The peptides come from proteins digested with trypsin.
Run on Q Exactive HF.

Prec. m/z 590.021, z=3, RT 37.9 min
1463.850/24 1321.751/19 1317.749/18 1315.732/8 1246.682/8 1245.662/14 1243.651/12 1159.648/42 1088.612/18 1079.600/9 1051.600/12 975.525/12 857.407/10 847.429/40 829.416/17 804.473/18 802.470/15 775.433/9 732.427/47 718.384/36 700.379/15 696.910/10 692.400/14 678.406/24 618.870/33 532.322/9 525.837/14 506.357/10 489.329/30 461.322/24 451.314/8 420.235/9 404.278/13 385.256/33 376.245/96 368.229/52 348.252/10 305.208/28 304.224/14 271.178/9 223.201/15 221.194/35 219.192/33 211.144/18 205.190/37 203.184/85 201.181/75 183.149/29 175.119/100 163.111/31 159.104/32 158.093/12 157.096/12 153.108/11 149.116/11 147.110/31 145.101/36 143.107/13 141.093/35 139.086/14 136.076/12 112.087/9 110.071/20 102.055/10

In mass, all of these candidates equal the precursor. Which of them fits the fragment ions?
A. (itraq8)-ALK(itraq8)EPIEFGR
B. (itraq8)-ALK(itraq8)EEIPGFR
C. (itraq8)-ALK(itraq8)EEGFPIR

C fits best. b and y ions matched: 8 for A, 8 for B and 12 for C.

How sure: 0.99
Labelled peaks: 175.119 is y1; 376.245 is b1; 368.229 is y3-NH3; 732.427 is b8-NH3^2; 847.429 is y7; 718.384 is y6; 385.256 is y3; 618.870 is b6^2; 489.329 is b2; 183.149 is internal PI-CO; 1463.850 is b8-NH3; 461.322 is b3^2; 804.473 is internal LK(itraq8)EE; 211.144 is internal PI; 829.416 is y7-H2O; 700.379 is y6-H2O; 525.837 is b4^2; 692.400 is b7^2; 158.093 is y1-NH3; 696.910 is y9^2; 102.055 is imm E; 348.252 is a1; 532.322 is y4; 271.178 is y2-NH3; 112.087 is imm R-NH3